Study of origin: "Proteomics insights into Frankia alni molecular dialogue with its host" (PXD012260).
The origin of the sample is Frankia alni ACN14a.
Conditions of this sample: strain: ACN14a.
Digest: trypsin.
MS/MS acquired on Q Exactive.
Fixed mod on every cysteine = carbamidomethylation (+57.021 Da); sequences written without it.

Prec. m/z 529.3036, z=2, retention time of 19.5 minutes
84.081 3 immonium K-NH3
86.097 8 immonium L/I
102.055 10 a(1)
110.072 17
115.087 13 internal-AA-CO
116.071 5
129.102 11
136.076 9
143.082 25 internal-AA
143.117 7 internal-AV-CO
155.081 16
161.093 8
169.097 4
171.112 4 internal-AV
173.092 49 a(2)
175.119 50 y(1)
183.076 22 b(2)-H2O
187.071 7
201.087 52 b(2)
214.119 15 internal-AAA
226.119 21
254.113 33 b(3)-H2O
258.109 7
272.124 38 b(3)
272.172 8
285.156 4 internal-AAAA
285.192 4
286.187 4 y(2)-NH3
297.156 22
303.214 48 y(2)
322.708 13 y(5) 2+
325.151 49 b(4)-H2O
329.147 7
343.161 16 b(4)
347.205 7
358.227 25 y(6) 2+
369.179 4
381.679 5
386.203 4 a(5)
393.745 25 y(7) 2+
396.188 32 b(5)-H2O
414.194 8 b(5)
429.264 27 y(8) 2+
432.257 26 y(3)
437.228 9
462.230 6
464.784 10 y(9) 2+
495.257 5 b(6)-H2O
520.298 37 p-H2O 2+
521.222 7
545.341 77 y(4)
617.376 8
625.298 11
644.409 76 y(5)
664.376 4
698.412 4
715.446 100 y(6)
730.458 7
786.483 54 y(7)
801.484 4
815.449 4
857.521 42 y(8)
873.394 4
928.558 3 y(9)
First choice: EAAAAVLEKR - 99%
PTMs: none
Chemical formula: C45H80N14O15
Precursor error: -0.1 ppm
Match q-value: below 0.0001
From protein: Positive regulator of sigma-B (FRAAL1275, Q0RR85)
Protein positions: 103-112
Observed mass: 1056.593 Da
Order not shown by the fragments: none